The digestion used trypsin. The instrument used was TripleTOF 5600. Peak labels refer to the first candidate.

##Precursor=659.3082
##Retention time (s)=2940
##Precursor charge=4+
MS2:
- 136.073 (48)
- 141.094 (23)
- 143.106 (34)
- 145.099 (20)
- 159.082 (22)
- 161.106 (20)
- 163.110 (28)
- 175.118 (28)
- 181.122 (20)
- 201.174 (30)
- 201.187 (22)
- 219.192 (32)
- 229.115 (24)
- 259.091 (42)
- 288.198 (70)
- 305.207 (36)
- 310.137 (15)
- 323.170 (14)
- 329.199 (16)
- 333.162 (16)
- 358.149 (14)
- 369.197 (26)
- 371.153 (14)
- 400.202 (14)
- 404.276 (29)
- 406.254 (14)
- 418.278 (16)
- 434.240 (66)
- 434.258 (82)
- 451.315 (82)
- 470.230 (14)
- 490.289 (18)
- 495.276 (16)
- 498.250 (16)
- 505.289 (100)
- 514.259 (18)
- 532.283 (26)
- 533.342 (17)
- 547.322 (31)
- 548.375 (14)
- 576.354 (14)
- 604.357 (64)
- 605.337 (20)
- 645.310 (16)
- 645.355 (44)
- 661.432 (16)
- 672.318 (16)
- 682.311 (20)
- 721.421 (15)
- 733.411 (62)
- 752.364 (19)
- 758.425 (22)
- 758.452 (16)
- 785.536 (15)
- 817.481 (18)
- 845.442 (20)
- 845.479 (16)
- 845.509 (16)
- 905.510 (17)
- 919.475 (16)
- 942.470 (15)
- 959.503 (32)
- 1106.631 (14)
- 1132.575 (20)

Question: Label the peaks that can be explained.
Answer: 175.118 = y1; 288.198 = y2; 532.283 = y4; 645.355 = y5; 323.170 = y5 2+; 758.452 = y6; 845.479 = y7; 959.503 = y8; 434.258 = b1; 505.289 = b2; 604.357 = b3; 733.411 = b4; 919.475 = b6; 514.259 = y4-H2O; 942.470 = y8-NH3; 1132.575 = b9-H2O; 406.254 = a1; 576.354 = a3; 229.115 = internal-VE; 259.091 = internal-EE; 136.073 = imm. Y; 305.207 = tag ion

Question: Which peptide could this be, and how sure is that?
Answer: (+304.21)-EAVEEGGSSYSQFNSLIEDLR
Confidence: confident, 99%

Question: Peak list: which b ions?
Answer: b1, b2, b3, b4 and b6.

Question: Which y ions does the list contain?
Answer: y1, y2, y4, y5, y6, y7 and y8.